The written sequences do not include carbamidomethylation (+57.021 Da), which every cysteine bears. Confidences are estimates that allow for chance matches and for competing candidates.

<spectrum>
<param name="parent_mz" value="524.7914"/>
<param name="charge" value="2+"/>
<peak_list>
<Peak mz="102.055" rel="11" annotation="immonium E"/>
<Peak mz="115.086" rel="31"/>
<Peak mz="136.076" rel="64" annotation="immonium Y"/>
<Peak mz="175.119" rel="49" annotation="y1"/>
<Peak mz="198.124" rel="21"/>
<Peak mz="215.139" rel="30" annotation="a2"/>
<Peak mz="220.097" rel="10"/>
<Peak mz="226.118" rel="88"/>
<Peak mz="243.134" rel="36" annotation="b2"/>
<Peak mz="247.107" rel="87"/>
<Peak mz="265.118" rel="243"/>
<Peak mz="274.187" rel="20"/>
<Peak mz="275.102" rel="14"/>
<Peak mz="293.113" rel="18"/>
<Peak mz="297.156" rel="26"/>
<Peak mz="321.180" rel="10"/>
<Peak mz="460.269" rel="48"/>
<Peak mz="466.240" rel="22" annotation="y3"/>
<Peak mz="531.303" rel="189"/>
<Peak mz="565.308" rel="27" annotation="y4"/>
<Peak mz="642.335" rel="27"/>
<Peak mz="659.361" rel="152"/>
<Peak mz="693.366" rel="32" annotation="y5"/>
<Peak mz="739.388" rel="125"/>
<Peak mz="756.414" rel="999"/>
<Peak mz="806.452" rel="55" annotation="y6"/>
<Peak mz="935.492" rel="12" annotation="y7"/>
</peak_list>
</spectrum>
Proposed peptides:
#1 LELQVYQR (0.90)
Modifications: none | Formula: C47H77N13O14 | Monoisotopic mass: 1047.5713 Da | Precursor mass error: -2.9 ppm | Intensity explained: 14% | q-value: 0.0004 | Measured neutral mass: 1047.568 Da

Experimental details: Organism(s): Nicotiana benthamiana. The sample: material: leaf nuclear fractions and isolated Cajal bodies; extract: fluorescence-activated sorted nuclei and particles, crosslink reversed; method: label-free, Orbitrap Exploris 480, top20 HCD; pooled peak list. For digestion, trypsin was used. The software merged each recognised isotope cluster into one peak at charge 1.